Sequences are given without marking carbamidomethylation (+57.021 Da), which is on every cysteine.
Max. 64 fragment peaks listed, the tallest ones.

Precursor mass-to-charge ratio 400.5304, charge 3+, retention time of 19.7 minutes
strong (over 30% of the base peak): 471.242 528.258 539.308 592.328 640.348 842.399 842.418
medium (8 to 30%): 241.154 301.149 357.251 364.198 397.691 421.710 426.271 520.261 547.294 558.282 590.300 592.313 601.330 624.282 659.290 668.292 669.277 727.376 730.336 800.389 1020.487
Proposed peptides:
1. GSNVDSTHQVR: very high
PTMs: none
Chemical formula: C47H78N18O19
Precursor mass error: +0.3 ppm
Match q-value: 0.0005
Order not shown by the fragments: G1-S2, H8-R11
Peaks accounted for: 301.149 = int(SNV), 364.198 = y6 2+, 421.710 = y7 2+, 471.242 = y8 2+, 528.258 = y9 2+, 539.308 = y4, 640.348 = y5, 727.376 = y6, 842.418 = y7

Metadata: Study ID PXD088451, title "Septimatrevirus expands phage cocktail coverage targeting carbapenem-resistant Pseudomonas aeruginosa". Proteins were proteolysed with trypsin. MS instrument: timsTOF HT.